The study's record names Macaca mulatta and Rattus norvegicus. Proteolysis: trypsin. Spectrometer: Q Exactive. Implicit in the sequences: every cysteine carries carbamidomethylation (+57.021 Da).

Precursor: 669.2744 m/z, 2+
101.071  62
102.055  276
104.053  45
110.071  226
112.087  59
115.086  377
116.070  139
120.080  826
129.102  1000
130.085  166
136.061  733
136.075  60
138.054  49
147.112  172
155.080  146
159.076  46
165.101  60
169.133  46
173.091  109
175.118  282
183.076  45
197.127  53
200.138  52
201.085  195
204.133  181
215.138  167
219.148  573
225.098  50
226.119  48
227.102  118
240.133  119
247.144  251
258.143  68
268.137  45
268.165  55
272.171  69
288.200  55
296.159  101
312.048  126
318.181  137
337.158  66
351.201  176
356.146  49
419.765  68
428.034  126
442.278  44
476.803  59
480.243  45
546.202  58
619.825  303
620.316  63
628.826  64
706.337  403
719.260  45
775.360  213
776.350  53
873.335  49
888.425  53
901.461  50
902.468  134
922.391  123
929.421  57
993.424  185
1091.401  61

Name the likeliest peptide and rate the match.
1. VFAM[Oxidation]S[Phospho]PEEFGK (high, 90%)

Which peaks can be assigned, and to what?
102.06: Imm-E
104.05: Imm-M
120.08: Imm-F
129.10: y1-H2O
130.09: y1-NH3
147.11: y1
204.13: y2
219.15: a2
247.14: b2
318.18: b3
351.20: y3
356.15: internal PEE
480.24: y4
546.20: y9++
706.34: y6
775.36: y7-H3PO4
873.34: y7
922.39: y8-H3PO4
993.42: y9-H3PO4
1091.40: y9

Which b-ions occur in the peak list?
b2 and b3.